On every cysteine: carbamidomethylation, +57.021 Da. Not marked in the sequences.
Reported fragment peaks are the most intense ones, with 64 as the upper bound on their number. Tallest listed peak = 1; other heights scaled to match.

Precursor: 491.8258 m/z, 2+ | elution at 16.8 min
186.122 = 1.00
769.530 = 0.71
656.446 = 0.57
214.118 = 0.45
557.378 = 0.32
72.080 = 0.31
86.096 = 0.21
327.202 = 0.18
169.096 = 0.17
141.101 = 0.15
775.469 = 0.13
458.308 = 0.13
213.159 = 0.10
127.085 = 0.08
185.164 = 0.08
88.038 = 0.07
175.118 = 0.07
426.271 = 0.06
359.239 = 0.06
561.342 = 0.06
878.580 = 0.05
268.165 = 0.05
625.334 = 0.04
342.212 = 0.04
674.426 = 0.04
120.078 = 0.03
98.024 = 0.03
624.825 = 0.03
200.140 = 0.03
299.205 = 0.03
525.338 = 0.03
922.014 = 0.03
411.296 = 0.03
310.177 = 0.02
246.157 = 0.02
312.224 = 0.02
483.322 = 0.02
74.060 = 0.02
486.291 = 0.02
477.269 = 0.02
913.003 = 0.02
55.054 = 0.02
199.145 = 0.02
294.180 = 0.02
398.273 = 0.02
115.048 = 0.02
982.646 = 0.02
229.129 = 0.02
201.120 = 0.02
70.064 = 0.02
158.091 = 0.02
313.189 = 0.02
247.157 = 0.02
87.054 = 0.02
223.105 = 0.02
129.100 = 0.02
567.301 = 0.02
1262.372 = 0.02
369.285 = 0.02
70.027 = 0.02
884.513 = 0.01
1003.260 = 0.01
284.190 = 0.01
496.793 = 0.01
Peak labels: y1 175.118, y2 246.157, y3 359.239, y4 458.308, y5 557.378, y6 656.446, y7 769.530, b2 214.118, b3 327.202, b4 426.271, b5 525.338, y1-NH3 158.091, y2-NH3 229.129, y3-NH3 342.212, b3-NH3 310.177, a1 87.054, a2 186.122, a3 299.205, a4 398.273, precursor 982.646, internal-VI-CO 185.164, internal-VV 199.145, internal-VI 213.159, internal-VIVV 411.296, imm(V) 72.080, imm(L/I) 86.096
Best hit: NVIVVVLAR - 0.80; else NVLVVVLAR - 0.15
These differ only by I and L, which have the same mass.
Observed mass: 981.637 Da

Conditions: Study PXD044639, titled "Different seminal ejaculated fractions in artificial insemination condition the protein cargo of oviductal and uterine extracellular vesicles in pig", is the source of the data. The biological source of the sample is Sus scrofa domesticus. For digestion, trypsin was used. Ion dissociation was performed by CID.